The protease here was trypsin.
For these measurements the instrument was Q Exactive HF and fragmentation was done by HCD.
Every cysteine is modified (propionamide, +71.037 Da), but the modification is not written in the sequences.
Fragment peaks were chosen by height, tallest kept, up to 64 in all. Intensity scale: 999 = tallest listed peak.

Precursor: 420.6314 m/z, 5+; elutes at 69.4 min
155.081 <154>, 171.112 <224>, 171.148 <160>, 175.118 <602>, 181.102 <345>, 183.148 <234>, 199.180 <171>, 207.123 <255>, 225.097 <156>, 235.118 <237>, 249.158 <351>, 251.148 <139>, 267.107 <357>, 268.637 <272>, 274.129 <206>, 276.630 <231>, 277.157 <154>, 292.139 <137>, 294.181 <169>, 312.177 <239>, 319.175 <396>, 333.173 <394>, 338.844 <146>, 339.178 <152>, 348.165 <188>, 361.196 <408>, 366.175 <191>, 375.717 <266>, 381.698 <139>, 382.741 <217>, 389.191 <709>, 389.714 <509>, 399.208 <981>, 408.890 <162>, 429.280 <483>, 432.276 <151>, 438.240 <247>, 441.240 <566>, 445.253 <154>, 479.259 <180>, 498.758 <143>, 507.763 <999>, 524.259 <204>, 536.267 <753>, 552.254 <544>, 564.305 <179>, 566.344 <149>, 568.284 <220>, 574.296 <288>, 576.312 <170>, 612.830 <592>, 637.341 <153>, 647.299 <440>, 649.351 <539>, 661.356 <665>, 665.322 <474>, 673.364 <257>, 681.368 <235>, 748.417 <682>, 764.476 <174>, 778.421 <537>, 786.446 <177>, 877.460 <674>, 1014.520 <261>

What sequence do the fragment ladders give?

In neutral form, the 5+ precursor at m/z 420.6314 has a mass of 2098.121 Da.

Reading from the C-terminal end, the y series starts at water plus a proton (19.018):
y1 175.118: +156.100 = R
y2 312.177: +137.059 = H
y3 399.208: +87.031 = S
y4 536.267: +137.059 = H
y5 649.351: +113.084 = L/I
y6 748.417: +99.066 = V
y7 877.460: +129.043 = E
y8 1014.520: +137.060 = H
Interval from the last y ion to the full peptide (MH+): 1084.61 = an unread stretch

From a start of one proton (1.007), the b ions read from the N-terminal end:
b2 155.081: +154.074 = a gap that could be G + P
b4 389.191: +234.110 = a gap that could be A + Y, or F + S, or H + P
b5 552.254: +163.063 = Y
b7 778.421: +226.167 = tentatively L/I + L/I

From b 778.421, y 1014.520 and the neutral mass: 307.19 = an unread stretch

Combined: [154.074 Da][234.110 Da]Y[226.167 Da][307.19 Da]HEVLHSHR. These steps give only the mass of each gap. Each L may be isoleucine.

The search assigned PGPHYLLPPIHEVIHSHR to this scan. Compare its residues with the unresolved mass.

PG weighs 154.074, for the gap of 154.074.
PH weighs 234.112, for the gap of 234.110.
LL weighs 226.168, for the gap of 226.167.
PPI weighs 307.190, for the gap of 307.19.
The peptide's calculated mass is 2098.122 Da.

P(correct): 99%
Marked peaks: 507.763 is y8++; 399.208 is y3; 536.267 is y4; 389.191 is b4; 748.417 is y6; 877.460 is y7; 661.356 is y11++; 175.118 is y1; 612.830 is y10++; 441.240 is y11+++; 552.254 is b5; 649.351 is y5; 778.421 is b7; 389.714 is b7++; 361.196 is a4; 333.173 is b6++; 267.107 is internal HE; 574.296 is internal PPIHE; 268.637 is y4++; 1014.520 is y8; 673.364 is internal PPIHEV; 207.123 is internal PH-CO; 438.240 is b8++; 312.177 is y2; 235.118 is internal PH; 276.630 is b5++; 524.259 is a5; 366.175 is internal HEV; 348.165 is internal HEV-H2O; 479.259 is internal IHEV; 564.305 is y9++; 576.312 is internal PIHEV; 408.890 is y10+++; 225.097 is internal HS; 155.081 is b2; 445.253 is internal PPIH; 339.178 is y8+++ 13C; 338.844 is y8+++; 498.758 is y8-H2O++; 251.148 is internal IH; 292.139 is internal GPH